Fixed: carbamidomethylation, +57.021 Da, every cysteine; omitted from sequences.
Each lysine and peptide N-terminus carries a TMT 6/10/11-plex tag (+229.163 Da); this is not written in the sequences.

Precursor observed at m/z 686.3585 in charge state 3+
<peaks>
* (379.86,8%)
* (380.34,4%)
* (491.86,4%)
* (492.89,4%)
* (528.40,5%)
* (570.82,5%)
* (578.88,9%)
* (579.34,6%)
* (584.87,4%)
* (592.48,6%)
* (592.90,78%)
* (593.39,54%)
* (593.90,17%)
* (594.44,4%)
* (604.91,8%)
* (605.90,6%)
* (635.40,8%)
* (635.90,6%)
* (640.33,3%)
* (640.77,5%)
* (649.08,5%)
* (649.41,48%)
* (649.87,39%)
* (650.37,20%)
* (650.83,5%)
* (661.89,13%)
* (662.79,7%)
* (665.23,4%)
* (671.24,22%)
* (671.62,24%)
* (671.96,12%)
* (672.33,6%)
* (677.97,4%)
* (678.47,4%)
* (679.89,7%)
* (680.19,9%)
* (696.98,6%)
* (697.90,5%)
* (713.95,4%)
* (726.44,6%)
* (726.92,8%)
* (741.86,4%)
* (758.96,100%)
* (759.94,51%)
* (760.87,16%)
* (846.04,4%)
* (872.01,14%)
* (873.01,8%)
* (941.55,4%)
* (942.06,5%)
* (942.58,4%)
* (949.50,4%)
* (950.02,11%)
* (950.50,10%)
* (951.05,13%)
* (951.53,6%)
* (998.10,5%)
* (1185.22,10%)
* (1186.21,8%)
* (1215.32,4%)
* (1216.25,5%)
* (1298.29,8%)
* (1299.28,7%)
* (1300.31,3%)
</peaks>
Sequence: GRP[Oxidation]GTP[Oxidation]GTAEIPGP[Oxidation]P[Oxidation]GFR
P(correct): 0.60
Other possibilities: GRP[Oxidation]GTP[Oxidation]GTAEIP[Oxidation]GPP[Oxidation]GFR (prob. 0.05)
Same sequence; the site is what is uncertain.
Interpreted peaks under the best match: y4 = 491.86, y5 = 604.91, y6 = 661.89, y7 = 758.96, y7++ = 379.86, y8 = 872.01, y13++ = 671.96, b10 = 1185.22, b10++ = 592.90, b11 = 1298.29, b11++ = 649.41, b13++ = 726.44, b17++ = 941.55, prec-H2O+++ = 680.19, y6 isotope = 662.79, y7 isotope = 759.94, y8 isotope = 873.01, b10 isotope = 1186.21, b11 isotope = 1299.28

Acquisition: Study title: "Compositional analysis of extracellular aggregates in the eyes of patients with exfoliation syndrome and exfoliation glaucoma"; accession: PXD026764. Sample species: Homo sapiens. Experimental condition: material: lens capsule; fraction: 21% acetonitrile elution step. The proteins were cleaved with trypsin. MS2 spectra: CID, acquired on Orbitrap Fusion. Fragment masses are of low resolution, good to about 0.5 m/z.